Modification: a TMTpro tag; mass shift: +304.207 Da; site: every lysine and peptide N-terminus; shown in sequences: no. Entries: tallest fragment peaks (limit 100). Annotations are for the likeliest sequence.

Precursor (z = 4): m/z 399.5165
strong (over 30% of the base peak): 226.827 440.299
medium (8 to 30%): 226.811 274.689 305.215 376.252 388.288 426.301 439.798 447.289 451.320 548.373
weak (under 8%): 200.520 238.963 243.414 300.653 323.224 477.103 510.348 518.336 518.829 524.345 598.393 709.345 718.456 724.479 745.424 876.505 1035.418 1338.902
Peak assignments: y1 +K at 451.320, y2 +P at 548.373, y2(2+) at 274.689, b1 +A at 376.252, b2 +A at 447.289, b3(2+) +K at 440.299, b5(2+) +PA at 524.345, whole tag at 305.215
Putative peptide: AAKPAPK 0.99
Modifications: only the fixed ones; Molecular formula: C55[13C]21H130N12[15N]6O17; Calculated mass: 1594.0388 Da; Explained intensity: 56%; Bond coverage: 5 of 6; Protein's organism: Bdellovibrio bacteriovorus; Measured neutral mass: 1594.037 Da; Order not fixed by the main ion series: P4-A5

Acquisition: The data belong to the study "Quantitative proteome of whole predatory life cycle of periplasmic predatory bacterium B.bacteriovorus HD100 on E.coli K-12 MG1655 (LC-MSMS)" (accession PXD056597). Biological source: Bdellovibrio bacteriovorus HD100. Recorded for this sample: strain: HD100 and K-12 MG1655; material: cell pellet; genotype: wild type; medium: Ca/HEPES buffer. The digest was prepared with trypsin. The data come from Orbitrap Fusion Lumos.